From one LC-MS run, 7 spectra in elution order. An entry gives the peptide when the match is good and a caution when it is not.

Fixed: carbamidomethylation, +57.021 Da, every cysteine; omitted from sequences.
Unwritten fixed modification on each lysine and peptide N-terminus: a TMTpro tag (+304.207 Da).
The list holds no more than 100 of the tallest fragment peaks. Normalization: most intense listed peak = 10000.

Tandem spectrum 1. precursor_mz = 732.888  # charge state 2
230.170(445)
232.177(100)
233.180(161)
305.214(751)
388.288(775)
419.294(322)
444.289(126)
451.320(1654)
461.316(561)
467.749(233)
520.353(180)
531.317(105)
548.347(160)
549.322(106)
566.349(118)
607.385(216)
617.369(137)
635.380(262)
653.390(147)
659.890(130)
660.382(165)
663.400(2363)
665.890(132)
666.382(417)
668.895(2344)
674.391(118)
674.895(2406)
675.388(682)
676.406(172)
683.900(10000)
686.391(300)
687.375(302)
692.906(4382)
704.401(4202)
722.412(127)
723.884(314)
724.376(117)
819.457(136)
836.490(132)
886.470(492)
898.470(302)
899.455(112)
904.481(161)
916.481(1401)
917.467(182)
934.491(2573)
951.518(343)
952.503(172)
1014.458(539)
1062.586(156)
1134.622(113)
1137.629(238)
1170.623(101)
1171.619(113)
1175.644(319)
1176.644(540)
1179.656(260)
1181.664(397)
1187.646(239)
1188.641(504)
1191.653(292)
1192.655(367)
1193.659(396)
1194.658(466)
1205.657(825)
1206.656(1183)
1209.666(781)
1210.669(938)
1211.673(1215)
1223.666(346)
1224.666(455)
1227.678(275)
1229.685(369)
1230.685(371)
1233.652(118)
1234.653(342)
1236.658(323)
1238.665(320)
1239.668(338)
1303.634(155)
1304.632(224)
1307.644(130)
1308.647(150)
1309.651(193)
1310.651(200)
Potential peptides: {"RSSS[Phospho]PDK": "confident, 98%"}
What each peak is: tag ion at 305.214, y1+ at 451.320, b1+ at 461.316, a2+ at 520.353, b2-NH3+ at 531.317, b2+ at 548.347, y2-NH3+ at 549.322, y2+ at 566.349, a3+ at 607.385, b3-H2O+ at 617.369, b3+ at 635.380, y3+ at 663.400, prec-H3PO4++ at 683.900, b4-H3PO4+ at 704.401, prec-H2O++ at 723.884, prec-NH3++ at 724.376, y5-H3PO4+ at 819.457, b6-H3PO4+ at 916.481, b6+ at 1014.458

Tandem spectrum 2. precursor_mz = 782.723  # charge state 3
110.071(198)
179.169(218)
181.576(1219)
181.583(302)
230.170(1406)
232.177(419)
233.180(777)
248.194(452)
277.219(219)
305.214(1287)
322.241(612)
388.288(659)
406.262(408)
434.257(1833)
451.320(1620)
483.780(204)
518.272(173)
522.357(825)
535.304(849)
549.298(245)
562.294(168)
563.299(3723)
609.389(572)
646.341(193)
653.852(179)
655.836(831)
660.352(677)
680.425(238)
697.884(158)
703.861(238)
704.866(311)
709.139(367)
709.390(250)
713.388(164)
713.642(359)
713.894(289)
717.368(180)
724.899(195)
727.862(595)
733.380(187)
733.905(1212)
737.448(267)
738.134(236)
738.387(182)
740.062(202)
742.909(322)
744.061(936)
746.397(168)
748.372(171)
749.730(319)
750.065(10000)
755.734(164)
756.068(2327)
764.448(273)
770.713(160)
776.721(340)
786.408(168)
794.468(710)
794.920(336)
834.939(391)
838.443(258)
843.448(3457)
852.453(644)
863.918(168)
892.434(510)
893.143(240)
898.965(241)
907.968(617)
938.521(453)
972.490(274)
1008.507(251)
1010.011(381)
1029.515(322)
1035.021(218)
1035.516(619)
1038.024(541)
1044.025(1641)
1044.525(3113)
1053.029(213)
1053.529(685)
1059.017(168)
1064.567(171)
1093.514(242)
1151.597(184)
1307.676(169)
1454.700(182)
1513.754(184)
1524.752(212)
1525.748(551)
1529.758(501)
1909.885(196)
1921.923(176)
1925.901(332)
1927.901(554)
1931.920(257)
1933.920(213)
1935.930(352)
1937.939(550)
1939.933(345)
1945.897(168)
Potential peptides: {"EEPPPSRSGS[Phospho]GSGGASAK": "likely, 70%", "EEPPPSRS[Phospho]GSGSGGASAK": "unlikely, 25%"}
The site of the modification is ambiguous.
What each peak is, taking the likeliest candidate: tag ion at 305.214, a1+ at 406.262, b1+ at 434.257, y1+ at 451.320, y2+ at 522.357, a2+ at 535.304, b7++ at 549.298, b2+ at 563.299, y3+ at 609.389, b10-H3PO4++ at 655.836, b3+ at 660.352, y4+ at 680.425, b12-H3PO4++ at 727.862, y5+ at 737.448, y14-H3PO4++ at 746.397, prec-H3PO4+++ at 750.065, prec-H2O+++ at 776.721, y6+ at 794.468, y15-H3PO4++ at 794.920, y16-H3PO4++ at 843.448, b16-H3PO4++ at 863.918, y16++ at 892.434, y17-H3PO4++ at 907.968, y8+ at 938.521, y10-H3PO4+ at 1064.567, y11-H3PO4+ at 1151.597

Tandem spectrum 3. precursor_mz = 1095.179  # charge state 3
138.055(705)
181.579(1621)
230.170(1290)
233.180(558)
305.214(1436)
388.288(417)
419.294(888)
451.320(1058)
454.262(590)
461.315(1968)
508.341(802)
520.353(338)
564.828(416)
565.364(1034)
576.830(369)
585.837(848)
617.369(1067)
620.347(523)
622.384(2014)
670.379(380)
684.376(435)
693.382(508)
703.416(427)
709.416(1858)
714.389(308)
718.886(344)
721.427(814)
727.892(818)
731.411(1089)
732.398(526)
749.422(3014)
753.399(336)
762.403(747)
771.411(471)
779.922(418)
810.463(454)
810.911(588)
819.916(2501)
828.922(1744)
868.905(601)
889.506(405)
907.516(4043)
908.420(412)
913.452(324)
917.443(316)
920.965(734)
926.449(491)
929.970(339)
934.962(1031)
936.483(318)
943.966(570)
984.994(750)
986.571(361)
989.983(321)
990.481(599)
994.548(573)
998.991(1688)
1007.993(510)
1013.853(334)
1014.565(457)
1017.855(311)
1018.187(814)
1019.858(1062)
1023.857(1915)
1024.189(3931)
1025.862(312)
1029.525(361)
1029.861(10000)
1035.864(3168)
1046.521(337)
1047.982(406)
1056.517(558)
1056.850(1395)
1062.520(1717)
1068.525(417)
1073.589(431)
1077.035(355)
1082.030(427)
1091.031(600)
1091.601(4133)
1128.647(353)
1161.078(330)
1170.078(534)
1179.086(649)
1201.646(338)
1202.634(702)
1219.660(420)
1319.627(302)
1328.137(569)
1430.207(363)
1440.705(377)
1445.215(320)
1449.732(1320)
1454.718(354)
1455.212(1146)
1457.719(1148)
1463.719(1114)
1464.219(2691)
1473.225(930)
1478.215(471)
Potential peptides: {"RSSNPPARS[Phospho]QSSDT[Phospho]EQPSPTSGGGK": "possible, 45%", "RSSNPPARS[Phospho]QSSDTEQPS[Phospho]PTSGGGK": "unlikely, 30%", "RSSNPPARS[Phospho]QSS[Phospho]DTEQPSPTSGGGK": "unlikely, 10%", "anything else": "unlikely, 15%"}
The site of the modification is ambiguous.
What each peak is, taking the likeliest candidate: tag ion at 305.214, y1+ at 451.320, y7++ at 454.262, b1+ at 461.315, y2+ at 508.341, a2+ at 520.353, y3+ at 565.364, b8-H2O++ at 576.830, b8++ at 585.837, b3-H2O+ at 617.369, b9-H3PO4++ at 620.347, y4+ at 622.384, b10-H3PO4++ at 684.376, y5+ at 709.416, a4+ at 721.427, b11-H3PO4++ at 727.892, b4-H2O+ at 731.411, b4-NH3+ at 732.398, b4+ at 749.422, b12-H3PO4++ at 771.411, y6+ at 810.463, b13-H3PO4++ at 828.922, b13-H2O++ at 868.905, y7-H2O+ at 889.506, y7+ at 907.516, a7+ at 986.571, y8+ at 994.548, b7+ at 1014.565, b16-H3PO4++ at 1047.982, prec-H3PO4+++ at 1062.520, y9-H2O+ at 1073.589, y9+ at 1091.601, y10-H2O+ at 1201.646, y10-NH3+ at 1202.634, y10+ at 1219.660

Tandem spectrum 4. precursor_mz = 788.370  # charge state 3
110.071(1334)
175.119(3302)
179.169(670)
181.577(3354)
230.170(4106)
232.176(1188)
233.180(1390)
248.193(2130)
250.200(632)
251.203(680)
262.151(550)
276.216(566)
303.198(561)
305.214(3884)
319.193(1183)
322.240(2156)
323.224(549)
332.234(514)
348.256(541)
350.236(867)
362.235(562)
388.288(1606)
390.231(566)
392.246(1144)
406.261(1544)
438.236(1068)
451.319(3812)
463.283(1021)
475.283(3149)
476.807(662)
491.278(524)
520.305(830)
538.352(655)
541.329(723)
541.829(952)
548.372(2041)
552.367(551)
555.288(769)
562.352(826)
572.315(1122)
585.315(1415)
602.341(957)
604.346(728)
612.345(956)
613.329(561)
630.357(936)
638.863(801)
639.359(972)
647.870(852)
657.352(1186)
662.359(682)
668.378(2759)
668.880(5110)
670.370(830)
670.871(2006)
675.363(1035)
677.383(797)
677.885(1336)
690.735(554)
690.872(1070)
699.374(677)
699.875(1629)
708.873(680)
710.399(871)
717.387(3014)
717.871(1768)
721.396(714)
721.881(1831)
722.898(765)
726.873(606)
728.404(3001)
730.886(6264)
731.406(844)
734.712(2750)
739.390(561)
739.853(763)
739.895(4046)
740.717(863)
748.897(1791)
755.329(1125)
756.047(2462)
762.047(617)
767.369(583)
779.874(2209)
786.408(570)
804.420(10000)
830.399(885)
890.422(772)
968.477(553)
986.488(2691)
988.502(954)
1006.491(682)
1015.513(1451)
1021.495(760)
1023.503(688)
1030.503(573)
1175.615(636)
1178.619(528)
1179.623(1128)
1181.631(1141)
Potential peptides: {"GS[Phospho]NRSSLM[Oxidation]DTADGVPVNSR": "unlikely, 35%", "GSNRSS[Phospho]LM[Oxidation]DTADGVPVNSR": "unlikely, 30%", "GSNRS[Phospho]SLM[Oxidation]DTADGVPVNSR": "unlikely, 25%"}
The site of the modification is ambiguous.
What each peak is, taking the likeliest candidate: y1+ at 175.119, y2+ at 262.151, tag ion at 305.214, b1+ at 362.235, b6-H3PO4++ at 438.236, y5-NH3+ at 555.288, y5+ at 572.315, y7-H2O+ at 710.399, y7+ at 728.404, y10+ at 1015.513

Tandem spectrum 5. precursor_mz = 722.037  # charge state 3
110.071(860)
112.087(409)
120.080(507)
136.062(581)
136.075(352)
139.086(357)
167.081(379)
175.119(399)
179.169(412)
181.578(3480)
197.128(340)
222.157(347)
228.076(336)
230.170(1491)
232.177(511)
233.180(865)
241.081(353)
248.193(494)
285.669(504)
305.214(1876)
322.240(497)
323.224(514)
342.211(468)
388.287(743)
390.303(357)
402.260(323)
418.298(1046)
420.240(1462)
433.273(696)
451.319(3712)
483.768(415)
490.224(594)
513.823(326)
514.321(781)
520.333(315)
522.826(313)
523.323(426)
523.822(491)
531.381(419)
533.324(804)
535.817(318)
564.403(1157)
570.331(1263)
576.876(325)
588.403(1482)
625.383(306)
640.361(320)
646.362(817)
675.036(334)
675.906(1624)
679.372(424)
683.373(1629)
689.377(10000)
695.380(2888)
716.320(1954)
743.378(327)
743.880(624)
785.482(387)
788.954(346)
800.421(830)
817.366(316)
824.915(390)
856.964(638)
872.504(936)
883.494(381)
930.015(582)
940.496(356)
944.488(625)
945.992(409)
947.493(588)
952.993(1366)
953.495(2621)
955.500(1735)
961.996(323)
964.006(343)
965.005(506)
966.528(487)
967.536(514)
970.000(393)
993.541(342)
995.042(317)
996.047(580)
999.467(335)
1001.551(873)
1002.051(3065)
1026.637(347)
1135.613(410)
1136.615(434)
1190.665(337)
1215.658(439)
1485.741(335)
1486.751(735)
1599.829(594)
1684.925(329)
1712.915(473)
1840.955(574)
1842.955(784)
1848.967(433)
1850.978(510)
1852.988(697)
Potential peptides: {"LLGPPRELS[Phospho]TPERGEE": "probable, 95%", "LLGPPRELST[Phospho]PERGEE": "unlikely, 5%"}
The site of the modification is ambiguous.
What each peak is, taking the likeliest candidate: imm R-NH3 at 112.087, tag ion at 305.214, a1+ at 390.303, b1+ at 418.298, y4+ at 490.224, b2+ at 531.381, b3+ at 588.403, b9-H3PO4++ at 625.383, b10-H3PO4++ at 675.906, prec-H3PO4+++ at 689.377, y6+ at 716.320, b12-H3PO4++ at 788.954, y7+ at 817.366, y15-H3PO4++ at 824.915, y9-H3PO4+ at 999.467

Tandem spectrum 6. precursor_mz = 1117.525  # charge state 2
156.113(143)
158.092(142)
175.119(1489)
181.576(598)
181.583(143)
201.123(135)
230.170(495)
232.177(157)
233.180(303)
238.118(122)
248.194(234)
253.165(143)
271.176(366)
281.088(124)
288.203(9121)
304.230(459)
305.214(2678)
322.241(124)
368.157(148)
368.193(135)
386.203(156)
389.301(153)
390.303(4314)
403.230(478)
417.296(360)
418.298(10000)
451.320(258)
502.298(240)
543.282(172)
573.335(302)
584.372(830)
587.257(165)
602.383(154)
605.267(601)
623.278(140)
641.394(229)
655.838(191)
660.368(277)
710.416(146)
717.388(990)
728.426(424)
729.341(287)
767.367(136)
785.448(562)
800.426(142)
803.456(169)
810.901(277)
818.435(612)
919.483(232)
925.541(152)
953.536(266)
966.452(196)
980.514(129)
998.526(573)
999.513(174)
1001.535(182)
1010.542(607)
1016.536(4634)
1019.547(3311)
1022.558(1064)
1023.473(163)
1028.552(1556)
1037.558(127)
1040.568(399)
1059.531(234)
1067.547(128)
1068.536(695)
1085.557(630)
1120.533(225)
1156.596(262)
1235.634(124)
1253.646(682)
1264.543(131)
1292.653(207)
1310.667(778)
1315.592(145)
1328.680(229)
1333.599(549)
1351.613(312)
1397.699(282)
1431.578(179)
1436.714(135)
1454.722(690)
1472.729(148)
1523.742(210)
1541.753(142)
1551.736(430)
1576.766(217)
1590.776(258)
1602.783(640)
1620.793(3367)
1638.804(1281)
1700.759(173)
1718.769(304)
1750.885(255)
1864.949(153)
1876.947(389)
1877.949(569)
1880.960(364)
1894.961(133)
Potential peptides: {"LPS[Phospho]GSGPAS[Phospho]PTTGSAVDIR": "probable, 95%", "LPSGS[Phospho]GPAS[Phospho]PTTGSAVDIR": "unlikely, 5%"}
The site of the modification is ambiguous.
What each peak is, taking the likeliest candidate: y1-NH3+ at 158.092, y1+ at 175.119, y2-NH3+ at 271.176, y2+ at 288.203, tag ion at 305.214, y3-NH3+ at 386.203, a1+ at 390.303, y3+ at 403.230, b1+ at 418.298, y4+ at 502.298, y11-H3PO4++ at 543.282, y5+ at 573.335, b3-H3PO4+ at 584.372, b4-H3PO4+ at 641.394, y14-H3PO4++ at 655.838, y6+ at 660.368, y7+ at 717.388, b5-H3PO4+ at 728.426, b6-H3PO4+ at 785.448, y8-H2O+ at 800.426, y8+ at 818.435, y9+ at 919.483, b8-H3PO4+ at 953.536, y10-H2O+ at 998.526, y10-NH3+ at 999.513, y10+ at 1016.536, prec-H3PO4++ at 1068.536, y11-H3PO4+ at 1085.557, b9-H3PO4+ at 1120.533, y12-H3PO4+ at 1156.596, y13-H3PO4+ at 1253.646, y14-H3PO4+ at 1310.667, y13+ at 1351.613, y15-H3PO4+ at 1397.699, y16-H3PO4+ at 1454.722, y18-H3PO4+ at 1718.769

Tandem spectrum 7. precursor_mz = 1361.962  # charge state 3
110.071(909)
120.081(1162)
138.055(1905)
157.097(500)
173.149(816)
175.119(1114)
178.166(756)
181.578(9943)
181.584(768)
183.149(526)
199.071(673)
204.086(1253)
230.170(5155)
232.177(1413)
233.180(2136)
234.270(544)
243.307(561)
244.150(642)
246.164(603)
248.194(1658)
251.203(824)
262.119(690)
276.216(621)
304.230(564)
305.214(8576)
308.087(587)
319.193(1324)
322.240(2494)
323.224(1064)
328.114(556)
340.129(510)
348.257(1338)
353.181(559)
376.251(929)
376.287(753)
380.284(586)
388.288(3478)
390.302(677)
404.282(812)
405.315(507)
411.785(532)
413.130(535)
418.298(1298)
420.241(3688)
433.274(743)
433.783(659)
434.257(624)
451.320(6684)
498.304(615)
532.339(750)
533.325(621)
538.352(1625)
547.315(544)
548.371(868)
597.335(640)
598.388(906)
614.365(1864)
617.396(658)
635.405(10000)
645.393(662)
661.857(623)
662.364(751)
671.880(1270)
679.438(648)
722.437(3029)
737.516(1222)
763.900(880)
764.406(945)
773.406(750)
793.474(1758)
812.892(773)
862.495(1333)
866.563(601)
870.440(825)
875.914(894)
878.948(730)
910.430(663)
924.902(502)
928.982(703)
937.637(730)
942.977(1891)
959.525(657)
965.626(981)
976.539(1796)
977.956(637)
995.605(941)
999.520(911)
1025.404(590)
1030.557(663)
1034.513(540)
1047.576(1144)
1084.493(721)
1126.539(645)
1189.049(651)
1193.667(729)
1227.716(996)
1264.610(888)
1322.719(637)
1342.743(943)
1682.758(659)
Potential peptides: {"DIKFDDS[Phospho]DTEQIAEEGDDNLANS[Phospho]ASPSK": "probable, 95%"}
What each peak is: imm F at 120.081, tag ion at 305.214, b1+ at 420.241, y1+ at 451.320, b2+ at 533.325, y2+ at 538.352, b5++ at 614.365, y3-H2O+ at 617.396, y3+ at 635.405, b6++ at 671.880, y4+ at 722.437, b8-H3PO4++ at 763.900, b8-H3PO4++ iso1 at 764.406, y5+ at 793.474, b8++ at 812.892, y6-H3PO4+ at 862.495, b10-H3PO4++ at 878.948, y15-H3PO4++ at 910.430, a3+ at 937.637, b11-H3PO4++ at 942.977, b3+ at 965.626, y7-H3PO4+ at 976.539, b12-H3PO4++ at 999.520, y8-H3PO4+ at 1047.576, b5+ at 1227.716, b6+ at 1342.743

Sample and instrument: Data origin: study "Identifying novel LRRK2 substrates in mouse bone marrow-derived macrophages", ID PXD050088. The biological material was derived from Mus musculus. Cells lysed in urea buffer, reduced, alkylated, digested with LysC and trypsin, TMTpro 16-plex labelled and pooled. Phosphopeptides enriched by sequential metal oxide affinity chromatography (SMOAC), basic reversed-phase fractionated, analysed on an Orbitrap Eclipse with HCD MS2 or SPS MS3. Experimental condition: material: bone marrow-derived macrophages. Digestion of the proteins employed trypsin. MS2 spectra: HCD, acquired on Orbitrap Eclipse.